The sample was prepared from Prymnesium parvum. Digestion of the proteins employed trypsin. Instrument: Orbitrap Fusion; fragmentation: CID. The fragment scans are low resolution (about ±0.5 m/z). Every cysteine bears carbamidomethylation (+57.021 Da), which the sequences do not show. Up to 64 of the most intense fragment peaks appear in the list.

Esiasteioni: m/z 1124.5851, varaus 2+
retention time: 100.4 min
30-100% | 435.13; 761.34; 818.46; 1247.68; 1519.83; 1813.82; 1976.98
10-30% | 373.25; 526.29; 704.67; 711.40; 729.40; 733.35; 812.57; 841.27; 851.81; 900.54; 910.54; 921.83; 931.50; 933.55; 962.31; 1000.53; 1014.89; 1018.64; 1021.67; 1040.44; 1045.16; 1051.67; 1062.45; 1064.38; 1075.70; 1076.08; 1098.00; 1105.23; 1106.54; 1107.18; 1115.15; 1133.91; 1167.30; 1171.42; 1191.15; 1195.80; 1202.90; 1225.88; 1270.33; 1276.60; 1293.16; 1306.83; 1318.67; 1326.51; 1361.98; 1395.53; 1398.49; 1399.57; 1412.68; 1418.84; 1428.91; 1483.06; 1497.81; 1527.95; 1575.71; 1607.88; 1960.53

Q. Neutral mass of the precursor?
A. With 1.00728 as the proton mass, (m/z − 1.00728) × 2 = 2247.156 Da.

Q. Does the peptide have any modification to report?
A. No, none.

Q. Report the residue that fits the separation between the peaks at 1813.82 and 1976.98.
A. Observed 163.16, residue mass 163.06, matched to tyrosine (Y).

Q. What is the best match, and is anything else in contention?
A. VCIVGSITGNTNTIGGGLVYPR (confidence 99%)

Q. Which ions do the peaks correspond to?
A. y3 = 435.13, y7 = 761.34, y8 = 818.46, y9 = 931.50, y12 = 1247.68, y13 = 1361.98, y14 = 1418.84, y15 = 1519.83, b3 = 373.25, b7 = 729.40, b19 = 1813.82, b20 = 1976.98, b7-H2O = 711.40, b8-H2O = 812.57, b14-H2O = 1412.68

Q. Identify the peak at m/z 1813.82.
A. The m/z 1813.82 peak is b19, meaning the first 19 residues (VCIVGSITGNTNTIGGGLV), charge 1+.

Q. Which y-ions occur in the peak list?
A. y3, y7, y8, y9, y12, y13, y14 and y15.

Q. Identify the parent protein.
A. protochlorophyllide reductase (AB1Y20_002496, A0AB34JB86), residues 208 to 229.